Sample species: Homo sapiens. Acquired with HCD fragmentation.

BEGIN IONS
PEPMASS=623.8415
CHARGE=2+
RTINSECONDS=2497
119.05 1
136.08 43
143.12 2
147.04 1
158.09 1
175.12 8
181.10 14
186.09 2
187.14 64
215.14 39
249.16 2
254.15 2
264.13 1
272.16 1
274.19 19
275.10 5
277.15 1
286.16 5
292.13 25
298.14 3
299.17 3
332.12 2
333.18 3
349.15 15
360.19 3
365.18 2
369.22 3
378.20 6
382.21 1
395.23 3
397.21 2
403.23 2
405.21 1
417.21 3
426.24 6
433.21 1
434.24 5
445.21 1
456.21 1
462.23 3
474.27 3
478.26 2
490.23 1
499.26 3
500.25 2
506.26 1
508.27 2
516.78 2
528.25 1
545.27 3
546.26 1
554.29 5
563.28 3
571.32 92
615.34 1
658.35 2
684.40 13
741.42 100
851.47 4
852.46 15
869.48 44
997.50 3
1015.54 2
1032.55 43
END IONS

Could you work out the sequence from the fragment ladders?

Precursor: m/z 623.8415; charge: 2+; neutral mass: 1245.668 Da.

In the y series, reading runs from the C-terminus and begins at water plus a proton (19.018):
y1 175.12: +156.10 = R
y2 274.19: +99.07 = V
y3 403.23: +129.04 = E
y4 474.27: +71.04 = A
y5 571.32: +97.05 = P
y6 684.40: +113.08 = L/I
y7 741.42: +57.02 = G
y8 869.48: +128.06 = Q
y9 1032.55: +163.07 = Y
How far from the last y ion to MH+? 214.13 = a gap that may be L/I + T (this step gives no order)

b ladder as read from the N-terminus, with a proton (1.007) as the base:
b2 215.14: +214.13 = a gap that may be L/I + T (this step gives no order)
b3 378.20: +163.06 = Y
b4 506.26: +128.06 = Q
b5 563.28: +57.02 = G

These steps get as far as [gap 214.13]YQGLPAEVR, leaving the gaps open. L stands for leucine or isoleucine, which have the same mass.

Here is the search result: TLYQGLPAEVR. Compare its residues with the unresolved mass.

214.13 = TL (calculated 214.132)
Calculated mass 1245.672 Da; observed 1245.668 Da.

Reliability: 99%
Ion assignments: y1 at 175.12, y2 at 274.19, y3 at 403.23, y4 at 474.27, y5 at 571.32, y5 2+ at 286.16, y6 at 684.40, y7 at 741.42, y8 at 869.48, y9 at 1032.55, y9 2+ at 516.78, b2 at 215.14, b3 at 378.20, b4 at 506.26, b5 at 563.28, y1-NH3 at 158.09, y5-NH3 at 554.29, y5-H2O 2+ at 277.15, y8-H2O at 851.47, y8-NH3 at 852.46, y8-H2O 2+ at 426.24, y9-NH3 2+ at 508.27, b3-H2O at 360.19, b5-H2O at 545.27, b5-NH3 at 546.26, b6-H2O at 658.35, a2 at 187.14, a4 at 478.26, QG internal at 186.09, YQ-CO internal at 264.13, YQ internal at 292.13, PAE internal at 298.14, QGL internal at 299.17, YQG internal at 349.15, PAEV internal at 397.21, LYQ internal at 405.21, LYQG internal at 462.23, imm Y at 136.08